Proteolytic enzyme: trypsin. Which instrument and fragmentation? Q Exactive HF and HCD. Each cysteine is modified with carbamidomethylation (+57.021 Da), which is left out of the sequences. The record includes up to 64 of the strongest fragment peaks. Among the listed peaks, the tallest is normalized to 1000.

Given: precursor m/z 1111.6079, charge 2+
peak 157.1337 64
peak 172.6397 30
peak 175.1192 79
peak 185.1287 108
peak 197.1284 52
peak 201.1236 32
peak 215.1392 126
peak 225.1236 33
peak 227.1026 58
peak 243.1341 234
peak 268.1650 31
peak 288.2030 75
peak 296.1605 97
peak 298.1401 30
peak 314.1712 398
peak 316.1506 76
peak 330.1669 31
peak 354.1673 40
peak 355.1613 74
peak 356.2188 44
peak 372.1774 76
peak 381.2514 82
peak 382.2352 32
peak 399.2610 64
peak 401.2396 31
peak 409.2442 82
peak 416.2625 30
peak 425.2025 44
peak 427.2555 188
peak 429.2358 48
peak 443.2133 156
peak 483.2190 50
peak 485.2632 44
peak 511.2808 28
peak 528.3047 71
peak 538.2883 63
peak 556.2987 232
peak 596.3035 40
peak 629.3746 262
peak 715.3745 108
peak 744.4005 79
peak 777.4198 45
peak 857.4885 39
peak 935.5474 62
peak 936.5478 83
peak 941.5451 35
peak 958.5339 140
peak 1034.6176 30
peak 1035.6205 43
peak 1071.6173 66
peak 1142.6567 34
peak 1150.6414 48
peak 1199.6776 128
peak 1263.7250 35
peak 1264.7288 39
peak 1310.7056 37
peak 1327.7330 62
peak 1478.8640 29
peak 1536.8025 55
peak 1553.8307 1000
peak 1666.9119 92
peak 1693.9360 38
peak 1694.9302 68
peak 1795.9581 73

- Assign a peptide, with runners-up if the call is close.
  EIAIEIPEQGAITIDNVQLR, 99%

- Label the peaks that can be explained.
  175.12  y1
288.20  y2
416.26  y3
629.37  y5
744.40  y6
857.49  y7
958.53  y8
1071.62  y9
1142.66  y10
1199.68  y11
1327.73  y12
1553.83  y14
777.42  y14^2
1666.91  y15
1795.96  y16
243.13  b2
314.17  b3
427.26  b4
556.30  b5
1310.71  y12-17
1536.80  y14-17
225.12  b2-18
296.16  b3-18
409.24  b4-18
538.29  b5-18
215.14  a2
399.26  a4
528.30  a5
157.13  int. IA-28
185.13  int. IA
227.10  int. PE
330.17  int. TID
355.16  int. PEQ
356.22  int. IEI
483.22  int. PEQGA
596.30  int. PEQGAI

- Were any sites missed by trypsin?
  None were missed.

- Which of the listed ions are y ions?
  y1, y2, y3, y5, y6, y7, y8, y9, y10, y11, y12, y14, y15 and y16.

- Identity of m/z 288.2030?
  m/z 288.2030 is y2: the last 2 residues (LR), charge 1+.